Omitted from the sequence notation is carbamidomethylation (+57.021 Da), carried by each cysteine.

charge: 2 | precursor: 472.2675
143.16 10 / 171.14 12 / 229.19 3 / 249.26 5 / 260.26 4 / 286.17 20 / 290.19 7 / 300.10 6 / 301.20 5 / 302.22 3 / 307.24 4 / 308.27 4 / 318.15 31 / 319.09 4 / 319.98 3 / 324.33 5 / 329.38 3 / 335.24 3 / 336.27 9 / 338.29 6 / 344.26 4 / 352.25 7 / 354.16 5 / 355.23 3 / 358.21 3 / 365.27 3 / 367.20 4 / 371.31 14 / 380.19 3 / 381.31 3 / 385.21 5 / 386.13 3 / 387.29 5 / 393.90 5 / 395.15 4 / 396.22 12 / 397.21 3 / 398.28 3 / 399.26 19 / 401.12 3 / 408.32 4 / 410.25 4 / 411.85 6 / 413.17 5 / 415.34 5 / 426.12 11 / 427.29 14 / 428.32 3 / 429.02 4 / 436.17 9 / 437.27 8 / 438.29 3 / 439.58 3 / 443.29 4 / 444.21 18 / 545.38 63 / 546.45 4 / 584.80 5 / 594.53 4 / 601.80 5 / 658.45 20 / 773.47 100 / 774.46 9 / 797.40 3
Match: GIDLPGMLK (0.98)
Formula: C42H74N10O12S | Monoisotopic mass: 942.5208 Da | Explained intensity: 48% | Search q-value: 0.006
Fragment annotation:
143.16 10 <a2> / 171.14 12 <b2> / 229.19 3 <?> / 249.26 5 <?> / 260.26 4 <y2> / 286.17 20 <b3> / 290.19 7 <?> / 300.10 6 <?> / 301.20 5 <?> / 302.22 3 <?> / 307.24 4 <?> / 308.27 4 <?> / 318.15 31 <?> / 319.09 4 <?> / 319.98 3 <?> / 324.33 5 <?> / 329.38 3 <?> / 335.24 3 <?> / 336.27 9 <?> / 338.29 6 <?> / 344.26 4 <?> / 352.25 7 <?> / 354.16 5 <?> / 355.23 3 <?> / 358.21 3 <?> / 365.27 3 <?> / 367.20 4 <?> / 371.31 14 <a4> / 380.19 3 <?> / 381.31 3 <?> / 385.21 5 <?> / 386.13 3 <?> / 387.29 5 <?> / 393.90 5 <?> / 395.15 4 <?> / 396.22 12 <?> / 397.21 3 <?> / 398.28 3 <?> / 399.26 19 <b4> / 401.12 3 <?> / 408.32 4 <?> / 410.25 4 <?> / 411.85 6 <?> / 413.17 5 <?> / 415.34 5 <?> / 426.12 11 <?> / 427.29 14 <?> / 428.32 3 <?> / 429.02 4 <?> / 436.17 9 <?> / 437.27 8 <?> / 438.29 3 <?> / 439.58 3 <?> / 443.29 4 <?> / 444.21 18 <?> / 545.38 63 <y5> / 546.45 4 <y5 iso1> / 584.80 5 <?> / 594.53 4 <?> / 601.80 5 <?> / 658.45 20 <y6> / 773.47 100 <y7> / 774.46 9 <y7 iso1> / 797.40 3 <b8>

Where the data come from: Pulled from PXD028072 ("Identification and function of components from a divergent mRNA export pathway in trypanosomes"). The origin of the sample is Trypanosoma cruzi Dm28c. The sample: strain: Dm28c; genotype: wild type. Cleavage enzyme: trypsin. Instrument used: LTQ Orbitrap XL ETD. Fragment m/z values are accurate only to about 0.5.